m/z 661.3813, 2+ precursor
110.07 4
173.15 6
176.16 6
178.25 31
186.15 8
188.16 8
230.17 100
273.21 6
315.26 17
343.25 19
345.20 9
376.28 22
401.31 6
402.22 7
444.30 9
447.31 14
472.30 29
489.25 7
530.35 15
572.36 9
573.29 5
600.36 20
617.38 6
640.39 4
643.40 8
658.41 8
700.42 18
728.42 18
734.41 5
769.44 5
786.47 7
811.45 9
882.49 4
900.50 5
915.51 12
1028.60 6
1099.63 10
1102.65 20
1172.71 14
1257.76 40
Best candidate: [TMT6plex]-LEQQM[Oxidation]AK[TMT6plex] [near certain, 99%]
Mods: a TMT 6/10/11-plex tag on the N-terminus, oxidation on M5 and a TMT 6/10/11-plex tag on K7
Backbone bonds with an ion: 6 of 6
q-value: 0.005
From protein: Coronin-1C (CORO1C, Q9ULV4)
Residues: 465-471
Protein's organism: Homo sapiens
Residues the ladder does not order: none
Matched peaks:
* 230.17 = tag ion
* 315.26 = a_1
* 343.25 = b_1
* 376.28 = y_1
* 444.30 = a_2
* 447.31 = y_2
* 472.30 = b_2
* 530.35 = y_3-CH4SO
* 572.36 = a_3
* 600.36 = b_3
* 658.41 = y_4-CH4SO
* 700.42 = a_4
* 728.42 = b_4
* 786.47 = y_5-CH4SO
* 811.45 = b_5-CH4SO
* 882.49 = b_6-CH4SO
* 915.51 = y_6-CH4SO

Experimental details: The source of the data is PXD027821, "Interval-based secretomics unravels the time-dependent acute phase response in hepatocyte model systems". Organism(s): Homo sapiens. Conditions of this sample: material: secretome (cell culture supernatant). The digest was prepared with trypsin. Instrument: Q Exactive.